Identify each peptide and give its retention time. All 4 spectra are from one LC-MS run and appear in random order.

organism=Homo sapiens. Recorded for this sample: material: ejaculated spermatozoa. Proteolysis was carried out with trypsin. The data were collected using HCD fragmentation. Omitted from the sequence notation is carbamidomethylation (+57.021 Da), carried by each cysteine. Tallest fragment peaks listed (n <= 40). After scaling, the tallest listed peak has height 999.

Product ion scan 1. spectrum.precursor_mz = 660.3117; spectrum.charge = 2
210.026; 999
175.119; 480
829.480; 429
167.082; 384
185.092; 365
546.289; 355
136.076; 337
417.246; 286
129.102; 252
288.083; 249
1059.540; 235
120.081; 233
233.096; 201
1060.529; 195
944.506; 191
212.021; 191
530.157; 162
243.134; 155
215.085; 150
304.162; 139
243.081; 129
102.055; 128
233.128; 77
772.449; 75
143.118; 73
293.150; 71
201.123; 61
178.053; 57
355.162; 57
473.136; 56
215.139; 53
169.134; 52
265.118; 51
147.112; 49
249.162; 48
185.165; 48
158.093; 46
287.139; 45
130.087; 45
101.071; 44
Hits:
* EMDDGLLEIER, probability 0.99
Fragment annotation: 175.119 -> y1 | 304.162 -> y2 | 417.246 -> y3 | 546.289 -> y4 | 829.480 -> y7 | 944.506 -> y8 | 1059.540 -> y9 | 158.093 -> y1-NH3 | 287.139 -> y2-NH3 | 243.081 -> b2-H2O | 473.136 -> b4-H2O | 530.157 -> b5-H2O | 102.055 -> a1 | 233.096 -> a2 | 215.139 -> int LE-CO | 243.134 -> int LE | 288.083 -> int DDG
Elution time: 41.2 minutes

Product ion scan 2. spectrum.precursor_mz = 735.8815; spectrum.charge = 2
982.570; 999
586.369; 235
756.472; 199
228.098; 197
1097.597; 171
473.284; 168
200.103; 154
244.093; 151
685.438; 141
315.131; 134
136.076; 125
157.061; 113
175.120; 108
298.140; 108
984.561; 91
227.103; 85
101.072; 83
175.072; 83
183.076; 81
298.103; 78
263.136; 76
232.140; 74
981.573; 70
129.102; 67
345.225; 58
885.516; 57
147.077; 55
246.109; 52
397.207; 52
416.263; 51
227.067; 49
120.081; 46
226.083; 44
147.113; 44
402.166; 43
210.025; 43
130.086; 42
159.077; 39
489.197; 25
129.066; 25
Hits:
* SSAQDPQ(+0.98)AVLGALGR, probability 0.99
Fragment annotation: 175.120 -> y1 | 232.140 -> y2 | 345.225 -> y3 | 416.263 -> y4 | 473.284 -> y5 | 586.369 -> y6 | 685.438 -> y7 | 756.472 -> y8 | 885.516 -> y9 | 982.570 -> y10 | 1097.597 -> y11 | 175.072 -> b2 | 246.109 -> b3 | 489.197 -> b5 | 157.061 -> b2-H2O | 228.098 -> b3-H2O | 147.077 -> a2 | 129.066 -> int GA | 159.077 -> int SA | 200.103 -> int AQ | 227.103 -> int PQ(+0.98) | 244.093 -> int QD | 298.140 -> int PQ(+0.98)A | 315.131 -> int AQD | 397.207 -> int PQ(+0.98)AV | 402.166 -> int SAQD | 101.072 -> immonium Q
Elution time: 41.7 minutes

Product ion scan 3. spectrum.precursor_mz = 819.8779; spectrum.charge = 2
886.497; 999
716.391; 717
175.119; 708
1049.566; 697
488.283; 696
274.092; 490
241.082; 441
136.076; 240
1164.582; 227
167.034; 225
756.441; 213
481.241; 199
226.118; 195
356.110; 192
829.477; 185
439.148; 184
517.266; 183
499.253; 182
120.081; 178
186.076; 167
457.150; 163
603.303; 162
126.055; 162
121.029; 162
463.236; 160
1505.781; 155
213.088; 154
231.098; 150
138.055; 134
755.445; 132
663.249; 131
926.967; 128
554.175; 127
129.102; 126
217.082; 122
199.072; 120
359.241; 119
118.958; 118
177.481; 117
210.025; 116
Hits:
* EEDTDYGILDEAIR, probability 0.99
Fragment annotation: 175.119 -> y1 | 359.241 -> y3 | 488.283 -> y4 | 603.303 -> y5 | 716.391 -> y6 | 829.477 -> y7 | 886.497 -> y8 | 1049.566 -> y9 | 1164.582 -> y10 | 241.082 -> b2-H2O | 356.110 -> b3-H2O | 457.150 -> b4-H2O | 231.098 -> a2 | 199.072 -> int DT-H2O | 217.082 -> int DT | 136.076 -> immonium Y
Elution time: 44.9 minutes

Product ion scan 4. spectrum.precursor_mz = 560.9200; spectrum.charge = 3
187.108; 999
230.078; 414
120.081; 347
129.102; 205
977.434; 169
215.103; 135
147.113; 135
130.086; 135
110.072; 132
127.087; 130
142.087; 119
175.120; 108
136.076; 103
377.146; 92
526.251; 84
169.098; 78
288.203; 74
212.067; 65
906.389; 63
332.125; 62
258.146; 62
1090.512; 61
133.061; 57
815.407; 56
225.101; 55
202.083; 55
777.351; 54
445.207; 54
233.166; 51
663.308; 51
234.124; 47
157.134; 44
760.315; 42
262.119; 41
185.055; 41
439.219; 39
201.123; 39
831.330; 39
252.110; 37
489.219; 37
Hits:
* DVDNFLAENHSYEK, probability 0.99
Fragment annotation: 147.113 -> y1 | 439.219 -> y3 | 526.251 -> y4 | 663.308 -> y5 | 777.351 -> y6 | 906.389 -> y7 | 977.434 -> y8 | 489.219 -> y8++ | 1090.512 -> y9 | 215.103 -> b2 | 129.102 -> y1-H2O | 130.086 -> y1-NH3 | 258.146 -> y2-H2O | 187.108 -> a2 | 202.083 -> int DN-CO | 230.078 -> int DN | 234.124 -> int NF-CO | 252.110 -> int NH | 262.119 -> int NF | 377.146 -> int DNF | 110.072 -> immonium H | 120.081 -> immonium F | 136.076 -> immonium Y
Elution time: 31.9 minutes